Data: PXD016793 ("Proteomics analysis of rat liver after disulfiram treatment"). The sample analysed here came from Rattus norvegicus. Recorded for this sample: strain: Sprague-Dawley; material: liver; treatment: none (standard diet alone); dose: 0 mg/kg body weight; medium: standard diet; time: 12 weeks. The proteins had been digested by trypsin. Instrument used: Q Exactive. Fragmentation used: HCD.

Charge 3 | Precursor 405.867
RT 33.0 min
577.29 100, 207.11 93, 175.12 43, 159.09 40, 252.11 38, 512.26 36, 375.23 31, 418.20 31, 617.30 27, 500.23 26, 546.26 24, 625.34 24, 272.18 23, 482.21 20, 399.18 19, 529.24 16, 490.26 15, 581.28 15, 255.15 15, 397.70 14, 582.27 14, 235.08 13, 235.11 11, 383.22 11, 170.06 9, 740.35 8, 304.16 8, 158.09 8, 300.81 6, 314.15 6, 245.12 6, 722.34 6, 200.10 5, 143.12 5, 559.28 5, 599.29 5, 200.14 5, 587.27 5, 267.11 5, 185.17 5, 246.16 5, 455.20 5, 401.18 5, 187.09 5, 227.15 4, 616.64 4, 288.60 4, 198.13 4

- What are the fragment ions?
  158.09 -> y1-NH3 | 175.12 -> y1 | 235.08 -> b2-NH3 | 252.11 -> b2 | 304.16 -> y2 | 314.15 -> internal AQN | 399.18 -> b3 | 401.18 -> y3-NH3 | 418.20 -> y3 | 482.21 -> b4-H2O | 500.23 -> b4 | 529.24 -> y4-NH3 | 546.26 -> y4 | 581.28 -> b5-H2O | 582.27 -> b5-NH3 | 599.29 -> b5 | 617.30 -> y5

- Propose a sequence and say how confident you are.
    NHFTVAQNER, probability 99%

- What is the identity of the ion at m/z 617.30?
  The signal at m/z 617.30 corresponds to y5, namely the last 5 residues (AQNER), charge 1+.

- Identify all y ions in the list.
  y1, y2, y3, y4 and y5.

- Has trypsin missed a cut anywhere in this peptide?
  No missed sites.

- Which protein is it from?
  Sulfotransferase 1C2A (Sult1c2a, Q9WUW9), residues 267 to 276 (shared; other genes: 3).